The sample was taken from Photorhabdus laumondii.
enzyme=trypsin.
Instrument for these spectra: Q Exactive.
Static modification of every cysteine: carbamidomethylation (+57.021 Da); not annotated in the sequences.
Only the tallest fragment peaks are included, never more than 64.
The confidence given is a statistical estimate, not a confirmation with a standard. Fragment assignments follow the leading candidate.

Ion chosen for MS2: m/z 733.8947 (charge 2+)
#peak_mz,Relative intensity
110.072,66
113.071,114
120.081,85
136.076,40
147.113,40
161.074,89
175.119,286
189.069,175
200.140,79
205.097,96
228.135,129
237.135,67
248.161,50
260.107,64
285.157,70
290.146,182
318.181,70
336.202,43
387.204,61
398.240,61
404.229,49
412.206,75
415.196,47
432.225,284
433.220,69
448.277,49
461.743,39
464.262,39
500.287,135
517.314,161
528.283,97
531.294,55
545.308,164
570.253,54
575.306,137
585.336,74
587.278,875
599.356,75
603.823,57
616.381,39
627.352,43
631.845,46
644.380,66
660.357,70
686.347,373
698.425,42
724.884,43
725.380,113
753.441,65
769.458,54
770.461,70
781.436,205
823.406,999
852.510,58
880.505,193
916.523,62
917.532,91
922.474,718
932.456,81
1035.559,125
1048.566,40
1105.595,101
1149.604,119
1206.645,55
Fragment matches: y1 +R = 175.119, y2 +D = 290.146, y5 +PAE = 587.278, y6 +V = 686.347, y7 +H = 823.406, y7^2 = 412.206, y8 +V = 922.474, y8^2 = 461.743, y9 +I = 1035.559, y10 +N = 1149.604, y10^2 = 575.306, y11^2 +L = 631.845, y12^2 +G = 660.357, b2 +FG = 205.097, b3 +L = 318.181, b4 +N = 432.225, b5 +I = 545.308, b6 +V = 644.380, b7 +H = 781.436, b8 +V = 880.505, y5-17 = 570.253, b4-17 = 415.196, b5-17 = 528.283, b6-17 = 627.352, a4 = 404.229, a5 = 517.314, a6 = 616.381, a7 = 753.441, a8 = 852.510, p-18^2 = 724.884, p-17^2 = 725.380, int(LN-28) = 200.140, int(LN) = 228.135, int(VH) = 237.135, int(GLN) = 285.157, int(VHV) = 336.202, int(GLNI) = 398.240, int(NIVH) = 464.262, imm H = 110.072, imm F = 120.081
Leading candidate: FGLNIVHVPAEDR
Estimated probability: 99%
Modified residues: none
Formula: C66H103N19O19
Monoisotopic mass: 1465.7678 Da
Mass error: +4.8 ppm
Matched intensity: 79%
Backbone bonds with an ion: 10 of 12
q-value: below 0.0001
Protein's organism: Photorhabdus laumondii
Stretches of unproven order: P9-E11